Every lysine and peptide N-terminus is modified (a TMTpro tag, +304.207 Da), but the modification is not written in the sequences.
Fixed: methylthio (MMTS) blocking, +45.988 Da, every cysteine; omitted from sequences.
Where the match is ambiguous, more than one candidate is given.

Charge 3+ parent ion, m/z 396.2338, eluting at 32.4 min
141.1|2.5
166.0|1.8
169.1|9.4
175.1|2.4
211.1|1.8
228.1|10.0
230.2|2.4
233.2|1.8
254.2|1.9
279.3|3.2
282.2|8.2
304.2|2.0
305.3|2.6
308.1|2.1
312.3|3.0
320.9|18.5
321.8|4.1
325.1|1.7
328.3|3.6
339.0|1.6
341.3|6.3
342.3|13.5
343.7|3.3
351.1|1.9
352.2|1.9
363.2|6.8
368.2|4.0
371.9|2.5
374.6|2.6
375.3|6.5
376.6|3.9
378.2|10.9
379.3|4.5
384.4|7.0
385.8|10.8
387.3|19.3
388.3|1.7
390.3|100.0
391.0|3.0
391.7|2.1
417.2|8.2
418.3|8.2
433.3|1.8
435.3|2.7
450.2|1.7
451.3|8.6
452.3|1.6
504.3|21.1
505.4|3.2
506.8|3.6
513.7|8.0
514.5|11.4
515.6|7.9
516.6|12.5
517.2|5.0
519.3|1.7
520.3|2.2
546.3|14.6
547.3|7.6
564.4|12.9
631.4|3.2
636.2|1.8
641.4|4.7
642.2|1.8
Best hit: LQHSIER 0.98
Formula: C45[13C]7H88N14[15N]2O15; Share of listed intensity explained: 21%; Bond coverage: 6 of 6; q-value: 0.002; Measured neutral mass: 1185.680 Da
Ions assigned:
141.1|2.5 = unassigned
166.0|1.8 = unassigned
169.1|9.4 = unassigned
175.1|2.4 = y1
211.1|1.8 = unassigned
228.1|10.0 = unassigned
230.2|2.4 = unassigned
233.2|1.8 = unassigned
254.2|1.9 = unassigned
279.3|3.2 = unassigned
282.2|8.2 = unassigned
304.2|2.0 = y2
305.3|2.6 = unassigned
308.1|2.1 = unassigned
312.3|3.0 = unassigned
320.9|18.5 = unassigned
321.8|4.1 = unassigned
325.1|1.7 = unassigned
328.3|3.6 = unassigned
339.0|1.6 = unassigned
341.3|6.3 = unassigned
342.3|13.5 = b3^2
343.7|3.3 = unassigned
351.1|1.9 = unassigned
352.2|1.9 = unassigned
363.2|6.8 = unassigned
368.2|4.0 = unassigned
371.9|2.5 = unassigned
374.6|2.6 = unassigned
375.3|6.5 = unassigned
376.6|3.9 = unassigned
378.2|10.9 = unassigned
379.3|4.5 = unassigned
384.4|7.0 = unassigned
385.8|10.8 = b4^2
387.3|19.3 = unassigned
388.3|1.7 = unassigned
390.3|100.0 = unassigned
391.0|3.0 = unassigned
391.7|2.1 = unassigned
417.2|8.2 = y3
418.3|8.2 = b1
433.3|1.8 = unassigned
435.3|2.7 = unassigned
450.2|1.7 = unassigned
451.3|8.6 = unassigned
452.3|1.6 = unassigned
504.3|21.1 = y4
505.4|3.2 = y4 M+1
506.8|3.6 = b6^2
513.7|8.0 = unassigned
514.5|11.4 = unassigned
515.6|7.9 = unassigned
516.6|12.5 = unassigned
517.2|5.0 = unassigned
519.3|1.7 = unassigned
520.3|2.2 = unassigned
546.3|14.6 = b2
547.3|7.6 = unassigned
564.4|12.9 = unassigned
631.4|3.2 = unassigned
636.2|1.8 = unassigned
641.4|4.7 = y5
642.2|1.8 = y5 M+1

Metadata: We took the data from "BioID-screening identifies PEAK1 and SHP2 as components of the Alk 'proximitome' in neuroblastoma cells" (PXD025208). Sample: Homo sapiens. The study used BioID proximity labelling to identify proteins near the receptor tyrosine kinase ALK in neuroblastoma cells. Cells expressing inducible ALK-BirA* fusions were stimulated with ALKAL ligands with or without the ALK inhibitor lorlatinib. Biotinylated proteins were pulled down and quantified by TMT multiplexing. Experimental condition: strain: neuroblastoma cell line expressing inducible ALK-BirA*; material: cells; extract: streptavidin pull-down of biotinylated proteins. Digestion of the proteins employed trypsin. Instrument = Orbitrap Fusion Lumos; fragmentation = CID. Fragment masses are of low resolution, good to about 0.5 m/z.